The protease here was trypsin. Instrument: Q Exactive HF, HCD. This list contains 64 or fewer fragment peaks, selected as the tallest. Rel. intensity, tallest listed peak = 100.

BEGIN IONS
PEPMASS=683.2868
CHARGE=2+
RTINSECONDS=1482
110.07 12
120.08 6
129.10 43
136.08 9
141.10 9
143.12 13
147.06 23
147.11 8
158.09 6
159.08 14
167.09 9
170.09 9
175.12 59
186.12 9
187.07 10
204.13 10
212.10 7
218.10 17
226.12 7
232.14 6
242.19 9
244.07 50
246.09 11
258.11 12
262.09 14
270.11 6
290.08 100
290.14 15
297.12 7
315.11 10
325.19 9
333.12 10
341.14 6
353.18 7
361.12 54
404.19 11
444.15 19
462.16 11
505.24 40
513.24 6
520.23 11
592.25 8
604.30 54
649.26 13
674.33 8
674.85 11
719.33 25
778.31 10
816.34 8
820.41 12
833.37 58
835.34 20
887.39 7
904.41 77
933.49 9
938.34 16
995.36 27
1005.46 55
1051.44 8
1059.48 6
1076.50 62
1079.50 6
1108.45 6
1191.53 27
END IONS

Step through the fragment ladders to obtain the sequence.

Converting the precursor at m/z 683.2868 (2+) to neutral mass gives 1364.559 Da.

Stepping through the y ions from the C-terminus, beginning from water plus a proton (19.018):
y1 175.12: +156.10 = R
y3 404.19: +229.07 = tentatively D + N, order unknown
y4 505.24: +101.05 = T
y5 604.30: +99.06 = V
y6 719.33: +115.03 = D
y7 833.37: +114.04 = N
y8 904.41: +71.04 = A
y9 1005.46: +101.05 = T
y10 1076.50: +71.04 = A
y11 1191.53: +115.03 = D
The last y ion falls 174.04 short of MH+, which corresponds to a stretch of undetermined residues

b series | from N-terminus | start H+ (1.007):
b2 290.08: +289.07 = tentatively C(+57.02) + E, order unknown
b3 361.12: +71.04 = A
b4 462.16: +101.04 = T

These steps get as far as [gap 174.04]DATANDVT[gap 229.07]R, leaving the gaps open.

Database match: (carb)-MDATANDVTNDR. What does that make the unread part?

174.04: (carb)-M, 174.046 by calculation
229.07: ND, 229.070 by calculation
Calculated mass 1364.563 Da; observed 1364.559 Da.

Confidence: 90%
Assignments: {"147.06": "a_1", "158.09": "y_1-NH3", "159.08": "int. DA-CO", "175.12": "y_1", "187.07": "int. DA", "262.09": "a_2", "290.08": "b_2", "333.12": "a_3", "361.12": "b_3", "404.19": "y_3", "444.15": "b_4-H2O", "462.16": "b_4", "505.24": "y_4", "604.30": "y_5", "719.33": "y_6", "833.37": "y_7", "887.39": "y_8-NH3", "904.41": "y_8", "1005.46": "y_9", "1076.50": "y_10", "1191.53": "y_11"}